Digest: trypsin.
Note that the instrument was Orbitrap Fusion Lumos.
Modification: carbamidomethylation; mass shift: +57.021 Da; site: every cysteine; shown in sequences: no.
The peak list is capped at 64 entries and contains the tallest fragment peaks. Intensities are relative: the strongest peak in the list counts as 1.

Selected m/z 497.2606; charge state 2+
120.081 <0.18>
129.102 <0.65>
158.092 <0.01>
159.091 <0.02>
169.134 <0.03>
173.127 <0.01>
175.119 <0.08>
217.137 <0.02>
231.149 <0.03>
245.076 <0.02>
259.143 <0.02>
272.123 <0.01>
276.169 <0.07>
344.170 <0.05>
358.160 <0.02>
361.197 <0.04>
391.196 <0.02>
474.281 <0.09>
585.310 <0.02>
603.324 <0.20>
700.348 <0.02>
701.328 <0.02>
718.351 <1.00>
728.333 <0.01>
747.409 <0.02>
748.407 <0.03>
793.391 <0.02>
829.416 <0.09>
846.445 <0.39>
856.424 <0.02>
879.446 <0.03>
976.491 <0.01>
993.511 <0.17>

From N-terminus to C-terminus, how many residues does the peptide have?
7 residues in total.

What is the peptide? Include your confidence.
1. FKDELWR (99%)

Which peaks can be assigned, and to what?
- y1, 175.119
- y2, 361.197
- y3, 474.281
- y4, 603.324
- y5, 718.351
- y6, 846.445
- b2, 276.169
- b3, 391.196
- y1-NH3, 158.092
- y2-NH3, 344.170
- y4-H2O, 585.310
- y5-NH3, 701.328
- y6-NH3, 829.416
- b2-NH3, 259.143
- precursor, 993.511
- DE internal, 245.076
- DEL internal, 358.160
- F immonium, 120.081
- W immonium, 159.091

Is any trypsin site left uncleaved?
The enzyme failed to cut after K2, giving a count of 1.

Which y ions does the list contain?
y1, y2, y3, y4, y5 and y6.

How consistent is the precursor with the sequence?
The error is -1.3 ppm relative to the theoretical m/z of 497.2613.